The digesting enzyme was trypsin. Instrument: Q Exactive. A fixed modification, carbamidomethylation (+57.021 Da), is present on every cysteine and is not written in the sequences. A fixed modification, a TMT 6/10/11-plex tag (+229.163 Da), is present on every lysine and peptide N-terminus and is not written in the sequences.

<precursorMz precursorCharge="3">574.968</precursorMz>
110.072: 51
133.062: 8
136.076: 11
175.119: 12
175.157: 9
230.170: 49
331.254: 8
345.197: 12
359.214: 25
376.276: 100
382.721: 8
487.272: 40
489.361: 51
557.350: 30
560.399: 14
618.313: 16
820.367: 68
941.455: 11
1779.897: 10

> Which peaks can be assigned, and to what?
376.276 (y1), 489.361 (y2), 560.399 (y3), 359.214 (b1), 487.272 (b2), 618.313 (b3), 820.367 (b5), 230.170 (tag ion)

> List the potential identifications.
* EQMSDIDDAIK [high, 99%]

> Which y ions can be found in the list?
y1, y2 and y3.

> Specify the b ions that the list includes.
b1, b2, b3 and b5.

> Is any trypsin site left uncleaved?
No, none.

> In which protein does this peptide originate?
SUB1 regulator of transcription b isoform X1 (sub1b, A0AC58JID0), residues 143 to 153.